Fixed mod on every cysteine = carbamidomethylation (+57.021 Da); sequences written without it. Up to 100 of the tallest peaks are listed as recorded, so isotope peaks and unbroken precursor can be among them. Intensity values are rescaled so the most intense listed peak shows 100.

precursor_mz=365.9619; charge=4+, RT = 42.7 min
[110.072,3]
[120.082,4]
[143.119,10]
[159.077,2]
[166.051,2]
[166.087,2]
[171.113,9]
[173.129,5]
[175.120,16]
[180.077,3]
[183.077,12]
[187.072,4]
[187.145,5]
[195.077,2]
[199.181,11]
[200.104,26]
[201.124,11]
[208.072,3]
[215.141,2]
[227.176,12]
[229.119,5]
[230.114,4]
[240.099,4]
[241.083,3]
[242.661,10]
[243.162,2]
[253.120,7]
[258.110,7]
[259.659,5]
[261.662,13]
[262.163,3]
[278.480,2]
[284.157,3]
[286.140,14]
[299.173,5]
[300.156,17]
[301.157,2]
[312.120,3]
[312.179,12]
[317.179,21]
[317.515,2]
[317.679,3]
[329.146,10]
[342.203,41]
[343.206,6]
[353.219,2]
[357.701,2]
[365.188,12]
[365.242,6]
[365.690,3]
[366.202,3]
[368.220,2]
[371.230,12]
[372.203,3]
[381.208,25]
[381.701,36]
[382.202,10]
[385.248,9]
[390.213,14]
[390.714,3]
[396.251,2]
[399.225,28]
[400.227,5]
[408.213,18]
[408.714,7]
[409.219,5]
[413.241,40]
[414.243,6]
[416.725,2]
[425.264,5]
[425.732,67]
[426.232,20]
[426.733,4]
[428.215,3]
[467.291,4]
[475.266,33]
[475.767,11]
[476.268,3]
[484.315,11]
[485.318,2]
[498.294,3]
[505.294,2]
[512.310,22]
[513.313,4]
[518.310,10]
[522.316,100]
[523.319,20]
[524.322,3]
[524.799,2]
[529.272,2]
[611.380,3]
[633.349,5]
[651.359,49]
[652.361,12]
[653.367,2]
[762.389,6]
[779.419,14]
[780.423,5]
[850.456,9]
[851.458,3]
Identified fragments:
- 175.120: y1
- 312.179: y2
- 425.264: y3
- 522.316: y4
- 261.662: y4++
- 651.359: y5
- 779.419: y6
- 390.213: y6++
- 850.456: y7
- 425.732: y7++
- 284.157: y7+++
- 475.266: y8++
- 317.179: y8+++
- 524.799: y9++
- 227.176: b2
- 342.203: b3
- 413.241: b4
- 512.310: b5
- 611.380: b6
- 505.294: y4-NH3
- 633.349: y5-H2O
- 762.389: y6-NH3
- 381.208: y6-H2O++
- 381.701: y6-NH3++
- 416.725: y7-H2O++
- 199.181: a2
- 385.248: a4
- 484.315: a5
- 143.119: int. AV-CO
- 159.077: int. DA-CO
- 171.113: int. AV
- 187.072: int. DA
- 200.104: int. AQ
- 201.124: int. LD-CO
- 229.119: int. LD
- 230.114: int. QE-CO
- 240.099: int. QE-H2O
- 258.110: int. QE
- 286.140: int. DAV
- 299.173: int. VAQ
- 300.156: int. LDA
- 329.146: int. AQE
- 399.225: int. LDAV
- 428.215: int. VAQE
- 110.072: imm H
- 262.163: y4++ iso1
- 301.157: int. LDA iso1
- 317.515: y8+++ iso1
- 343.206: b3 iso1
- 382.202: y6-NH3++ iso1
- 390.714: y6++ iso1
- 400.227: int. LDAV iso1
- 414.243: b4 iso1
- 426.232: y7++ iso1
- 426.733: y7++ iso2
- 475.767: y8++ iso1
- 476.268: y8++ iso2
- 485.318: a5 iso1
- 513.313: b5 iso1
- 523.319: y4 iso1
- 524.322: y4 iso2
- 652.361: y5 iso1
- 653.367: y5 iso2
- 780.423: y6 iso1
- 851.458: y7 iso1
Best hit: ILDAVVAQEPLHR 0.99
Chemical formula: C65H109N19O19
Precursor error: +2.6 ppm
Intensity explained: 84%
Bond coverage: 11 of 12

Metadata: Species: Homo sapiens. Proteolysis was carried out with trypsin. Fragmentation = HCD.